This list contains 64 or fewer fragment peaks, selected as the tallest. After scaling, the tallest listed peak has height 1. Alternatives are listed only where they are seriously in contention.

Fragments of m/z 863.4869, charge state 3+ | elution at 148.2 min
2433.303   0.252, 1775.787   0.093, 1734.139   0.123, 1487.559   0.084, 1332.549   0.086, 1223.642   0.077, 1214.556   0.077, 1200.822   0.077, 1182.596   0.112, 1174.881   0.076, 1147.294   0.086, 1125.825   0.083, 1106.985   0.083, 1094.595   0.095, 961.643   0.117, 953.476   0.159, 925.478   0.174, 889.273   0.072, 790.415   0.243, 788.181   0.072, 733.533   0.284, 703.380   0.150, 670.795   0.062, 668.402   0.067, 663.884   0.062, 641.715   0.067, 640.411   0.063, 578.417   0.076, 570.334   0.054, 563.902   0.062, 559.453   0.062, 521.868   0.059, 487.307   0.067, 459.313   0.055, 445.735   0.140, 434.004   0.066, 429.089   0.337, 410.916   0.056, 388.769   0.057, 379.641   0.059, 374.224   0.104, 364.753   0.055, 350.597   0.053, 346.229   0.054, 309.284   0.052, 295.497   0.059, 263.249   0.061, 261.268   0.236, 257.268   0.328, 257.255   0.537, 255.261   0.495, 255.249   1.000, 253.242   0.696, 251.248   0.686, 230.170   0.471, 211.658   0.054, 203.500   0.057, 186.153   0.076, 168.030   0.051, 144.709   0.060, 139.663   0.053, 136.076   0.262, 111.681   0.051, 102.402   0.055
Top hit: [+229.1629]-GSLTDSYLDEGFLLDK[+229.1629]K[+229.1629]
Probability: 90%
PTMs: a TMT 6/10/11-plex tag on the N-terminus, a TMT 6/10/11-plex tag on K16 and a TMT 6/10/11-plex tag on K17
Formula: C109[13C]12H193N22[15N]3O36
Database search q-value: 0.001
Observed mass: 2587.439 Da
Identified fragments: whole tag at 230.170; y2 at 733.533; imm. Y at 136.076; b6 at 790.415; a7 at 925.478; b7 at 953.476; b5 at 703.380; y4 at 961.643; b2 at 374.224; b3 at 487.307; a3 at 459.313; a2 at 346.229

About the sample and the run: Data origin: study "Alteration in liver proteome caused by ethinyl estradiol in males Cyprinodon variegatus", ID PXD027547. The sample was taken from Cyprinodon variegatus. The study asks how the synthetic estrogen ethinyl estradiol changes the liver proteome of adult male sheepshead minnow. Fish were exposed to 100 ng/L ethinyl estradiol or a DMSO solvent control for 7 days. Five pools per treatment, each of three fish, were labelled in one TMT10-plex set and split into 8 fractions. Sample details: run type: fraction series; material: liver; sex: male; TMT mix: 5 ethinyl estradiol 100 ng/L pools and 5 solvent control (DMSO) pools; time: 7 days exposure. For digestion, trypsin was used. The instrument used was LTQ Orbitrap Elite.